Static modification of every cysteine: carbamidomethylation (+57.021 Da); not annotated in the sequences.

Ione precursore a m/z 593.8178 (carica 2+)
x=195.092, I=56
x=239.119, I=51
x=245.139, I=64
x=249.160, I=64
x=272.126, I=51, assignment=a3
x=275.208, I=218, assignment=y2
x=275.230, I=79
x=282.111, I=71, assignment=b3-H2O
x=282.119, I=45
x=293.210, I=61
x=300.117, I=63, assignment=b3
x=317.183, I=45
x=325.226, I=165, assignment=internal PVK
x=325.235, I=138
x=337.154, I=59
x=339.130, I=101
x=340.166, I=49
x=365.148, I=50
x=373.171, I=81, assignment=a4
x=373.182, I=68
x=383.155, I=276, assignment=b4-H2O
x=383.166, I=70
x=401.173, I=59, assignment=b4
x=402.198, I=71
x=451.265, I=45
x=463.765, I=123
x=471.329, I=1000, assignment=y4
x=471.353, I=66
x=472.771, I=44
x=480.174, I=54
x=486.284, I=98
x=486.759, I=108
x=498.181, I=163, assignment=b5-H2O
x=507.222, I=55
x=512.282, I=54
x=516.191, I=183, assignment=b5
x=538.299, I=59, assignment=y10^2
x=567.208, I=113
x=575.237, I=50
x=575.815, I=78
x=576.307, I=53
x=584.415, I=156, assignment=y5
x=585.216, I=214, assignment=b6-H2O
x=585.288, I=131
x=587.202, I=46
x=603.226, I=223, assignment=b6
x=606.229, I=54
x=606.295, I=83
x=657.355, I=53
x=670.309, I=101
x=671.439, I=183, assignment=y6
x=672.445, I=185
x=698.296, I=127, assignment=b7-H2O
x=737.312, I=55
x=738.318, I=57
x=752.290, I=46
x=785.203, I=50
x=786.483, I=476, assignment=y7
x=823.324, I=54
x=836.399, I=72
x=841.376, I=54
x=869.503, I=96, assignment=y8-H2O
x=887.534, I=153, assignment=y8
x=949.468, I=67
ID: (pyro)-QSTTDSIPVKK
Probability correct: 99%
Other contenders: none found
Modifications: cyclisation to pyroglutamate on the N-terminus
Elemental formula: C51H87N13O19
Precursor error: -2.6 ppm
Matched intensity: 56%
Bonds covered: 7 of 10
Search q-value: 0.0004
Order taken from the database: S2-T3, P8-V9

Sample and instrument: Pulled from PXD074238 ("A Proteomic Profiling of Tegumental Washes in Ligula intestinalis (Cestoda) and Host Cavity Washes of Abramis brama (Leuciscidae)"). Sample conditions: extract: PBS wash with protease inhibitors. The protein sample was treated with trypsin for digestion. Measurements were performed with timsTOF Pro as the instrument.